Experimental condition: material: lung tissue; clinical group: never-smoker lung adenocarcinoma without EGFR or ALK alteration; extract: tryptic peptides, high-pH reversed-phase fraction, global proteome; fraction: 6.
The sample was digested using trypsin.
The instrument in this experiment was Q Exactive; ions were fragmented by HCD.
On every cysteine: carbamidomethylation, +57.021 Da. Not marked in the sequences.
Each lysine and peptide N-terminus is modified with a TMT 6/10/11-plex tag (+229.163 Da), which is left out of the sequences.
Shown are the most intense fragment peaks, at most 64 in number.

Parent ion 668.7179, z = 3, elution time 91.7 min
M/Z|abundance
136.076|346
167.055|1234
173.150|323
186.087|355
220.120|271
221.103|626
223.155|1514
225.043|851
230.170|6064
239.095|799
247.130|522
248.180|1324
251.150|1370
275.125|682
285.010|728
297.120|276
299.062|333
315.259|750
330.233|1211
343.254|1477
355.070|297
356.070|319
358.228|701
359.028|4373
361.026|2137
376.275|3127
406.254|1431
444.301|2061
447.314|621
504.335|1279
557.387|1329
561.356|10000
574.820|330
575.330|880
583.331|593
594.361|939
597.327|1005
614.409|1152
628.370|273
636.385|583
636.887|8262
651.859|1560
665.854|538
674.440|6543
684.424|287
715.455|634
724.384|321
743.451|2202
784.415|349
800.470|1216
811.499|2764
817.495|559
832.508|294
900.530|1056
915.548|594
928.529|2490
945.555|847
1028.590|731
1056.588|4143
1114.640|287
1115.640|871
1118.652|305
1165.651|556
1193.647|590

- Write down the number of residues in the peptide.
  Its length is 15 residues.

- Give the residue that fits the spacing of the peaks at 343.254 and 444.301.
  They sit 101.047 apart, and that matches threonine (T) (residue mass 101.048).

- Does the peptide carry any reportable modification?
  Nope.

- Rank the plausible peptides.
  - LTIGEGQQHHLGGAK	99%

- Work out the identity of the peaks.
  186.09: GQ internal
223.16: HL-CO internal
230.17: intact tag
247.13: HH-CO internal
251.15: HL internal
275.13: HH internal
315.26: a1
343.25: b1
376.28: y1
406.25: y6++
444.30: b2
447.31: y2
504.34: y3
557.39: b3
561.36: y4
597.33: b9++
614.41: b4
665.85: b10++
674.44: y5
715.46: a5
724.38: y12++
743.45: b5
800.47: b6
811.50: y6
900.53: a7
928.53: b7
1028.59: a8
1056.59: b8
1165.65: a9
1193.65: b9

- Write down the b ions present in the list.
  b1, b2, b3, b4, b5, b6, b7, b8, b9 and b10.

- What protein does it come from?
  Fibrinogen gamma chain (FGG, P02679), residues 418 to 432.

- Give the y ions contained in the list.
  y1, y2, y3, y4, y5, y6 and y12.

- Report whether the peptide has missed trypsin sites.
  Zero.